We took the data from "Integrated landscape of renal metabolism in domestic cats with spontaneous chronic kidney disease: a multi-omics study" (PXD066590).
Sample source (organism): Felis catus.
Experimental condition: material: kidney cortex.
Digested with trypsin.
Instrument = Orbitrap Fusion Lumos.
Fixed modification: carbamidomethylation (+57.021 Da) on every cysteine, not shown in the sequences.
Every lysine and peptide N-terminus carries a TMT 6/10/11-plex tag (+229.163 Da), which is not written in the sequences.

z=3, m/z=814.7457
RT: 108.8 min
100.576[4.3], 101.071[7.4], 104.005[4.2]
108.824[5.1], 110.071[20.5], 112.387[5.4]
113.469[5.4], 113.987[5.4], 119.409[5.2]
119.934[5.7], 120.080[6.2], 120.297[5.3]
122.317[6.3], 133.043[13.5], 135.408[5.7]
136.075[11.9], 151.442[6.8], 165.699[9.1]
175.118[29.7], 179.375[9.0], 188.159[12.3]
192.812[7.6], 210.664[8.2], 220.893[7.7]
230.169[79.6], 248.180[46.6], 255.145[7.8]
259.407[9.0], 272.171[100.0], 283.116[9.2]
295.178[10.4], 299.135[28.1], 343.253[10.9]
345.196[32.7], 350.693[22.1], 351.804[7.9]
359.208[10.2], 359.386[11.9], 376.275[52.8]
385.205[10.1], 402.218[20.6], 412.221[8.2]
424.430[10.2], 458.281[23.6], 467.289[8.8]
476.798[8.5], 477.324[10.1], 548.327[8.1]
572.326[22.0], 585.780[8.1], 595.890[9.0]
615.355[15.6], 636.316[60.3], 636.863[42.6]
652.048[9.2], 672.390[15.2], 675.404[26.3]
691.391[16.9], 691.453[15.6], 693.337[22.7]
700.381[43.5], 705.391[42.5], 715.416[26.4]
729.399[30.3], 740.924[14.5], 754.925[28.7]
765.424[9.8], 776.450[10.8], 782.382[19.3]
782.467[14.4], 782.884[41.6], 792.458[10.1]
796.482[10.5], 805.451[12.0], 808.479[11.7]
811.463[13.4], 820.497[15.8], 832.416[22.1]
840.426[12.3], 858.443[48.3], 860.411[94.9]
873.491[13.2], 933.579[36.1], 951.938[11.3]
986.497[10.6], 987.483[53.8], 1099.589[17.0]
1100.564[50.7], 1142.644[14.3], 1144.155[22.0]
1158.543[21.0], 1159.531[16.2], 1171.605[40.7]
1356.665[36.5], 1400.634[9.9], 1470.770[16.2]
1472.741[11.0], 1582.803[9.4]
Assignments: y1 +R at 175.118; y6 at 615.355; y7 +N at 729.399; y8 +E at 858.443; y9 +Q[+0.9840] at 987.483; y10 +I at 1100.564; y11 +A at 1171.605; y15 at 1582.803; b1 +I at 343.253; b2 +D at 458.281; b3 +N at 572.326; b4 +Q at 700.381; b5 +C at 860.411; b8 +PSN at 1158.543; y8-H2O at 840.426; a4 at 672.390; a5 at 832.416; PSN internal at 299.135; PSNL internal at 412.221; Imm-Q at 101.071; Imm-C(cam) at 133.043; whole tag at 230.169
Likeliest peptide: IDNQCPSNLAIQ[+0.9840]ENANALAR (0.99)
Formula: C98[13C]4H169N30[15N]O36S; Calculated mass: 2441.2172 Da; Precursor error: -0.8 ppm; Matched intensity: 35%; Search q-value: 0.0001; Species: Felis catus; Precursor neutral mass: 2441.215 Da; Order not fixed by the main ion series: P6-N8, A15-A19